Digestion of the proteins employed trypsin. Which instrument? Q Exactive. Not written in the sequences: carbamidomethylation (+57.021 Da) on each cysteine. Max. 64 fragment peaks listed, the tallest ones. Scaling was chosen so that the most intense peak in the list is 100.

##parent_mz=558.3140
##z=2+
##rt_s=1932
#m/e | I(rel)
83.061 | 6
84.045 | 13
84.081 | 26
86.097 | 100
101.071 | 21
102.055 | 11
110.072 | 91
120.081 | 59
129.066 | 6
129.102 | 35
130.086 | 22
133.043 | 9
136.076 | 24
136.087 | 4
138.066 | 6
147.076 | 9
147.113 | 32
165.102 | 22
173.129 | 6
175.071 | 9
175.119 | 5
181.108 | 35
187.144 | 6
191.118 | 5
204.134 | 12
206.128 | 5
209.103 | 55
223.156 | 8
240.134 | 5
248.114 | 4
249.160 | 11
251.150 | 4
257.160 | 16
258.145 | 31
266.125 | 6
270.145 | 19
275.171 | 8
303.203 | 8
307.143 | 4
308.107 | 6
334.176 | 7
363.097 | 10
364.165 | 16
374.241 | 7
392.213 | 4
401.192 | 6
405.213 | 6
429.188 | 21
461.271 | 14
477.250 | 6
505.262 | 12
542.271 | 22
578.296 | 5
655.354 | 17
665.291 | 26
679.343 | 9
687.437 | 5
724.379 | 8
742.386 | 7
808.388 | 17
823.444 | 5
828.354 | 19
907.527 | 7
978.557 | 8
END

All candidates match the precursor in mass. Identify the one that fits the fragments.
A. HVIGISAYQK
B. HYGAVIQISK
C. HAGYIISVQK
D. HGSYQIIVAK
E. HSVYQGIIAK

Best fit: C

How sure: near certain, 99%
Fragment assignments: Imm-L/I at 86.097, Imm-H at 110.072, b2 at 209.103, a2 at 181.108, y1-H2O at 129.102, y1 at 147.113, y2-NH3 at 258.145, Imm-K-NH3 at 84.081, Imm-Y at 136.076, y1-NH3 at 130.086, b5 at 542.271, b4 at 429.188, Imm-Q at 101.071, b6 at 655.354, y2-H2O at 257.160, y4 at 461.271, Imm-Q-NH3 at 84.045, b7-H2O at 724.379, y2 at 275.171, y9 at 978.557, GYI internal at 334.176, y8 at 907.527, y3 at 374.241, b7 at 742.386, AGYI internal at 405.213, AG internal at 129.066, b3 at 266.125, a4 at 401.192, b8-H2O at 823.444, y6 at 687.437, b3-H2O at 248.114
Probable second peptide in the scan: FCETTIGCK, charge 2, m/z 558.25; its peaks: y2 at 307.143, b2 at 308.107, y3 at 364.165, y4 at 477.250, y5 at 578.296, y6 at 679.343, y7 at 808.388